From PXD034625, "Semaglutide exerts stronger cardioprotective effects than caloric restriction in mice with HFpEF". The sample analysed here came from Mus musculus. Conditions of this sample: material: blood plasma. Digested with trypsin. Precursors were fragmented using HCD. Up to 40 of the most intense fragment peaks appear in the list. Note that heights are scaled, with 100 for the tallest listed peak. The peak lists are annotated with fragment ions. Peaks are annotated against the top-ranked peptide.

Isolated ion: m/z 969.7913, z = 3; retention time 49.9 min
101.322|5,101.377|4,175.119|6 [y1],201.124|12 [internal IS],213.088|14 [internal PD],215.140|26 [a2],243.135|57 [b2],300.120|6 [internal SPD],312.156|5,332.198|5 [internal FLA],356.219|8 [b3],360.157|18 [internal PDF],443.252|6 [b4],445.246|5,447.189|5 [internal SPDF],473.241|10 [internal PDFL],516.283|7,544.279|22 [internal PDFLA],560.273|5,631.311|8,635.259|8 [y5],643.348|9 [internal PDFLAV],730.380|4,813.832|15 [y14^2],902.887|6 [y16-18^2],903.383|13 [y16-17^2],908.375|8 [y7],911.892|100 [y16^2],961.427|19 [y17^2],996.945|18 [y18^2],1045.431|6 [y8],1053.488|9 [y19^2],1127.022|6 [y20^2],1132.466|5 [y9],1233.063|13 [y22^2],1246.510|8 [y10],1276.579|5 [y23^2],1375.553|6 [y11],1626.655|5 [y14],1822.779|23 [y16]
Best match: LEISPDFLAVPVGGHENSHC[+57.0215]IC[+57.0215]GNER
How sure: 99%
Calculated mass: 2906.3440 Da
Error: +2.8 ppm
Intensity explained: 92%
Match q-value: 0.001
Organism: Mus musculus
Measured neutral mass: 2906.352 Da
Cleavage: one end was not made by the enzyme